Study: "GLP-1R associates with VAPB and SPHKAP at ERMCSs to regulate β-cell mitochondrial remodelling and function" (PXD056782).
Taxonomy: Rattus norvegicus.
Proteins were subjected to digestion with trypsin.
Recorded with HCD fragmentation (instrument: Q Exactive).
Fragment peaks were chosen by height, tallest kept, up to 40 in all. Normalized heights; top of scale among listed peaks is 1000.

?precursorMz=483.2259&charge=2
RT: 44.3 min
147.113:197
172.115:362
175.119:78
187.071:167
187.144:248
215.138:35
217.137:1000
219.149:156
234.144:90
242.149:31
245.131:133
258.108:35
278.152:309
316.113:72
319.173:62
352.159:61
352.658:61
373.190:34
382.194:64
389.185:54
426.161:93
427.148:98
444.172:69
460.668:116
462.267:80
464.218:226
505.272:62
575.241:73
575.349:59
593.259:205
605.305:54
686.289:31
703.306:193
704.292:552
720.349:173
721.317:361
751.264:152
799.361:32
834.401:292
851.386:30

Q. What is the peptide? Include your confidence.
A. MLQEGEMK (very strong)

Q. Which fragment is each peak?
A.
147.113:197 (y1)
172.115:362 (?)
175.119:78 (?)
187.071:167 (int. EG)
187.144:248 (?)
215.138:35 (?)
217.137:1000 (a2)
219.149:156 (?)
234.144:90 (?)
242.149:31 (int. LQ)
245.131:133 (b2)
258.108:35 (int. QE)
278.152:309 (y2)
316.113:72 (int. EGE)
319.173:62 (?)
352.159:61 (y6-H2O(2+))
352.658:61 (?)
373.190:34 (b3)
382.194:64 (?)
389.185:54 (y3-H2O)
426.161:93 (?)
427.148:98 (?)
444.172:69 (int. QEGE)
460.668:116 (?)
462.267:80 (?)
464.218:226 (y4)
505.272:62 (?)
575.241:73 (?)
575.349:59 (?)
593.259:205 (y5)
605.305:54 (?)
686.289:31 (?)
703.306:193 (y6-H2O)
704.292:552 (y6-NH3)
720.349:173 (?)
721.317:361 (y6)
751.264:152 (?)
799.361:32 (?)
834.401:292 (y7)
851.386:30 (?)

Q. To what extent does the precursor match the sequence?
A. The m/z should be 483.2252 in theory, so the error is +1.5 ppm.

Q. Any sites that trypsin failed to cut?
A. The peptide contains none.

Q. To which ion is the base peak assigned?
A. The signal at m/z 217.137 is annotated a2: the first 2 residues (ML), charge 1+, minus CO.

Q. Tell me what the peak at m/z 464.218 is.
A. The ion at m/z 464.218 is y4, corresponding to the last 4 residues (GEMK), charge 1+.